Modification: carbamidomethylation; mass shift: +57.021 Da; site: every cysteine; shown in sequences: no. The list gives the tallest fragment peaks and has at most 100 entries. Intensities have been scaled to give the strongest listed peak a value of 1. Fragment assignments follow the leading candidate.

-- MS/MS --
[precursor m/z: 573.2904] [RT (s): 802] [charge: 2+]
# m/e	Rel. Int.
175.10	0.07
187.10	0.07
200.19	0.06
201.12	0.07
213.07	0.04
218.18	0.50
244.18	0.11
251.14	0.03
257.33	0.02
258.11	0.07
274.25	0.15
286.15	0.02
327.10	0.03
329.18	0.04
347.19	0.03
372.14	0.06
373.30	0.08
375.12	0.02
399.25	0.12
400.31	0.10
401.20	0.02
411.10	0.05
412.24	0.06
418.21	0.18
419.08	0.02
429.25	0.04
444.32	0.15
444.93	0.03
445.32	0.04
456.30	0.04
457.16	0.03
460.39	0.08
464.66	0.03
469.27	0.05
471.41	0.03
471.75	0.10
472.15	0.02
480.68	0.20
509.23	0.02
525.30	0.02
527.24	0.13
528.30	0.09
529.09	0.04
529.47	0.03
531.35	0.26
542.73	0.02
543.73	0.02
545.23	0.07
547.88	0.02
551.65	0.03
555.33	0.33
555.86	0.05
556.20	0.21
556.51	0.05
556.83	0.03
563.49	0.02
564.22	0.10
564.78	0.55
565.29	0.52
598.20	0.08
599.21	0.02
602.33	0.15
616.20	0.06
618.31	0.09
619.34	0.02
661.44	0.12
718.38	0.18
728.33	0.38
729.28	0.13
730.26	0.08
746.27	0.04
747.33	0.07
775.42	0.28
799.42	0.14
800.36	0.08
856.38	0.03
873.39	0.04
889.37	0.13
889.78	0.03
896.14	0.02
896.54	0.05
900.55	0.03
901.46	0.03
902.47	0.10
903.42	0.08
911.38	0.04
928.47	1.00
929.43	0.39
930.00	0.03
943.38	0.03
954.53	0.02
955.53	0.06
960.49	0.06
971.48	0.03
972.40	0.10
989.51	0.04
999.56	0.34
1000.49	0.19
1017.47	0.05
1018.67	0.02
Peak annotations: 200.19 [y2-H2O], 201.12 [y2-NH3], 218.18 [y2], 274.25 [y5^2], 329.18 [y3-H2O], 347.19 [y3], 399.25 [b3], 418.21 [y4], 419.08 [y4 M+1], 528.30 [b4], 564.78 [precursor-H2O^2], 618.31 [y6], 619.34 [y6 M+1], 728.33 [b6], 729.28 [b6 M+1], 747.33 [y7], 799.42 [b7], 800.36 [b7 M+1], 928.47 [b8], 929.43 [b8 M+1], 989.51 [y9], 999.56 [b9], 1000.49 [b9 M+1]
Call: RIEEAEAEAK (99%)
Modifications: none | Formula: C47H80N14O19 | Theoretical neutral mass: 1144.5724 Da | Precursor mass error: -5.4 ppm | Bond coverage: 8 of 9 | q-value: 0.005 | Protein match: Uncharacterized protein (AB1Y20_023197, A0AB34JER7) | Location: 923-932 | Protein's organism: Prymnesium parvum | Precursor neutral mass: 1144.566 Da

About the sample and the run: Biological source: Prymnesium parvum. Sample conditions: strain: 12B1; material: lyophilized cell pellet; extract: tryptic peptides (urea/SDS lysate). Cleaved with trypsin. How were the spectra acquired? On Orbitrap Fusion, using CID. Fragments were measured at unit resolution, so match them within 0.5 m/z.